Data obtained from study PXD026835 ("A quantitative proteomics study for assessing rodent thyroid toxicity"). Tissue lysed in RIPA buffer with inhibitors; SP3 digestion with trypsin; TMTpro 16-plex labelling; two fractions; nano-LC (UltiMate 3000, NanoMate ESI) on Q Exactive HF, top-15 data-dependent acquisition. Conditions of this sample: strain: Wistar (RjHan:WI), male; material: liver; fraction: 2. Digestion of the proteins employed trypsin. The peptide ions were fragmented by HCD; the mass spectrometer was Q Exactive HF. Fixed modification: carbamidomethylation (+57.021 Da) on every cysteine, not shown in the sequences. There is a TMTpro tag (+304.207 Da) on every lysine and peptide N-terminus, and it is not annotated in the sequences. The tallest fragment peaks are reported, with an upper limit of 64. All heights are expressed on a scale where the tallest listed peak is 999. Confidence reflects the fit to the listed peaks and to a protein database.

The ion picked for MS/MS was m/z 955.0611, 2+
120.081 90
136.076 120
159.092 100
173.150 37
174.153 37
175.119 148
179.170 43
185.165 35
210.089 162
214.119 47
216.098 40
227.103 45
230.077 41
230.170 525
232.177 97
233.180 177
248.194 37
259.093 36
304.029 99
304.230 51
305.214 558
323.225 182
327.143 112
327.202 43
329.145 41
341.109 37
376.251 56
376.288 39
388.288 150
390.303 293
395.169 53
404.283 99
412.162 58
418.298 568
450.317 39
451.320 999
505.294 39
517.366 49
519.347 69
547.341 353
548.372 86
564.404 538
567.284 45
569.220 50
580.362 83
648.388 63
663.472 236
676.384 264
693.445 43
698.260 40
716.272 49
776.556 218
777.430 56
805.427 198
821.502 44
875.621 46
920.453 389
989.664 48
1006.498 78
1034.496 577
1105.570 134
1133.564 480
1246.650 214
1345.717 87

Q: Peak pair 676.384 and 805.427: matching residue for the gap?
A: The gap equals 129.043 and corresponds to glutamate (E), which has a residue mass of 129.043.

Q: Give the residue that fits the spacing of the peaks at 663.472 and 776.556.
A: Observed difference: 113.084. Matching residue: leucine or isoleucine (L/I). Residue mass: 113.084.

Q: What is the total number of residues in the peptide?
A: 11 amino acid residues.

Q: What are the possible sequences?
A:
1. LEEEDNVLVLK (almost certain)

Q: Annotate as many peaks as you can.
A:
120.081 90 ?
136.076 120 ?
159.092 100 ?
173.150 37 ?
174.153 37 ?
175.119 148 ?
179.170 43 ?
185.165 35 ?
210.089 162 ?
214.119 47 internal NV
216.098 40 ?
227.103 45 ?
230.077 41 internal DN
230.170 525 ?
232.177 97 ?
233.180 177 ?
248.194 37 ?
259.093 36 internal EE
304.029 99 ?
304.230 51 ?
305.214 558 tag ion
323.225 182 ?
327.143 112 ?
327.202 43 internal NVL
329.145 41 internal DNV
341.109 37 ?
376.251 56 ?
376.288 39 ?
388.288 150 ?
390.303 293 a1
395.169 53 ?
404.283 99 ?
412.162 58 ?
418.298 568 b1
450.317 39 ?
451.320 999 y1
505.294 39 ?
517.366 49 ?
519.347 69 a2
547.341 353 b2
548.372 86 ?
564.404 538 y2
567.284 45 ?
569.220 50 ?
580.362 83 ?
648.388 63 a3
663.472 236 y3
676.384 264 b3
693.445 43 ?
698.260 40 ?
716.272 49 ?
776.556 218 y4
777.430 56 a4
805.427 198 b4
821.502 44 ?
875.621 46 y5
920.453 389 b5
989.664 48 y6
1006.498 78 a6
1034.496 577 b6
1105.570 134 a7
1133.564 480 b7
1246.650 214 b8
1345.717 87 b9

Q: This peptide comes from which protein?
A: Protein disulfide-isomerase (P4hb, P04785), residues 22 to 32.

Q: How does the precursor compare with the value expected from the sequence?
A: The theoretical m/z is 955.0605, which gives an error of +0.6 ppm.

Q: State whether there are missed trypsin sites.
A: Count: 0.